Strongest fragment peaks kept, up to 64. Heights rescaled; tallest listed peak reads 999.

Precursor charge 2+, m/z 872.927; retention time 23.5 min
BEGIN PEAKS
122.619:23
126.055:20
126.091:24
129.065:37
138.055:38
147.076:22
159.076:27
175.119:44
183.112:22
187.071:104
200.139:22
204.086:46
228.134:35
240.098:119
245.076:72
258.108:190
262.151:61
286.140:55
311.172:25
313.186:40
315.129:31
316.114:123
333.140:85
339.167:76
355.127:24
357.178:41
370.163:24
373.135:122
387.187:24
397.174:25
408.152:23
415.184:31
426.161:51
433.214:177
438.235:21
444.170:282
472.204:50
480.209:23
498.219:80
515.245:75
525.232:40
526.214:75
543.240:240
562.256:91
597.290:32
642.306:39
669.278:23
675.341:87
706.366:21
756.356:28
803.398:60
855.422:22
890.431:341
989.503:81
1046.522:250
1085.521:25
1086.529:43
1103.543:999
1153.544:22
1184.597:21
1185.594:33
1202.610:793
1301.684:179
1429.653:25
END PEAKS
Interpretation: ADEQVVGGVSQLEGNSR (0.99)
Molecular formula: C70H117N23O29 | Share of listed intensity explained: 86% | Bonds covered: 14 of 16 | Source protein: Cystatin-like protein (Cys, P23779) | Taxon: Drosophila melanogaster | Cleavage: one end was not made by the enzyme
Peak annotations: a2 at 159.076, y1 at 175.119, b2 at 187.071, int. QV-28 at 200.139, int. QV at 228.134, int. EQ-18 at 240.098, int. DE at 245.076, int. EQ at 258.108, y2 at 262.151, int. VVGG at 313.186, b3 at 316.114, int. EQV-18 at 339.167, int. DEQ-18 at 355.127, int. EQV at 357.178, int. DEQ at 373.135, b4-18 at 426.161, y4 at 433.214, b4 at 444.170, int. DEQV at 472.204, a5 at 515.245, b5-18 at 525.232, b5-17 at 526.214, b5 at 543.240, y5 at 562.256, b6 at 642.306, y6 at 675.341, y14-18^2 at 706.366, b8 at 756.356, y7 at 803.398, b9 at 855.422, y8 at 890.431, y9 at 989.503, y10 at 1046.522, y11 at 1103.543, y12-18 at 1184.597, y12-17 at 1185.594, y12 at 1202.610, y13 at 1301.684

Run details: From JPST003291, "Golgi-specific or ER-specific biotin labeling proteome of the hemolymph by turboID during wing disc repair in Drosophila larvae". Taxon: Drosophila melanogaster. Conditions of this sample: material: larval hemolymph; genotype: fat body Mgat2-V5-TurboID (Golgi-targeted); treatment: wing disc ablation. Protease for the digest: trypsin. The instrument in this experiment was Q Exactive; ions were fragmented by HCD.